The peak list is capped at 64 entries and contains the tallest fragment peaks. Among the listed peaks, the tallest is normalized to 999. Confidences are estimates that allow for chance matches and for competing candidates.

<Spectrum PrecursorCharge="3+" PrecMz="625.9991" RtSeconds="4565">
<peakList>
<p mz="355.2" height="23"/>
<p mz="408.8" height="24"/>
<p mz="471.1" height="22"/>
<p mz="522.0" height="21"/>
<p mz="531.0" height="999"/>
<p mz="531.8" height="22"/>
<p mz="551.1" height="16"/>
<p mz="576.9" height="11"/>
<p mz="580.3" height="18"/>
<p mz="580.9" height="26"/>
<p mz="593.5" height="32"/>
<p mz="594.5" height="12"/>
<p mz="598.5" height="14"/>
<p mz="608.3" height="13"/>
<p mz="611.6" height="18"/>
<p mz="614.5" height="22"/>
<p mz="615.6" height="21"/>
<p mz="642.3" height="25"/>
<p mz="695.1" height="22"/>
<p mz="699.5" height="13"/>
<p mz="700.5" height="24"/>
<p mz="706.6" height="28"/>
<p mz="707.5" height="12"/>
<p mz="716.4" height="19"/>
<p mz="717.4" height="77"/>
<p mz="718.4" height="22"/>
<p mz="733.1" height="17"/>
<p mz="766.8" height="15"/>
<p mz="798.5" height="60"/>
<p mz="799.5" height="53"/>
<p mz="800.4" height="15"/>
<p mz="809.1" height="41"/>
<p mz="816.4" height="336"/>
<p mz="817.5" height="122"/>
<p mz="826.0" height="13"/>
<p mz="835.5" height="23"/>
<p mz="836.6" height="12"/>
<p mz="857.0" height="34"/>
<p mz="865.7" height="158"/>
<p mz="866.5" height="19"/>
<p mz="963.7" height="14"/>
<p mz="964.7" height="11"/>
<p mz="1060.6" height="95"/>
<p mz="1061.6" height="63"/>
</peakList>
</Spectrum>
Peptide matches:
1) QPYVSAAVPQEIFDAIK (99%)
Molecular formula: C87H134N20O26; Backbone bonds with an ion: 7 of 16; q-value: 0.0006; From protein: Polyribonucleotide nucleotidyltransferase (pnp, A0A1M6CEG3); Location: 229-245; Organism: Butyrivibrio fibrisolvens
Labelled peaks:
593.5	y5
706.6	y6
835.5	y7
1060.6	y9
531.0	y9^2
695.1	y13^2
717.4	b7
816.4	b8
408.8	b8^2
809.1	b15^2
700.5	b7-17
798.5	b8-18
865.7	b16^2 or y16-18^2
594.5	y5 iso1
707.5	y6 iso1
718.4	b7 iso1
817.5	b8 iso1
836.6	y7 iso1
1061.6	y9 iso1

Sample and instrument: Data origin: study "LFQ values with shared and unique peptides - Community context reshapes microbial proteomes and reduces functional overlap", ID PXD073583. Synthetic consortia of gut-derived bacteria were grown as single cultures, pairwise cultures and four-member communities in YCFA medium with wheat straw fiber or fructose as the carbon source. Proteomes of cell pellets and supernatants were profiled to test how community partners, versus carbon source, shape each species' protein abundance and functional overlap. Proteins were proteolysed with trypsin. The data were collected using CID fragmentation. Fragment m/z values are accurate only to about 0.5.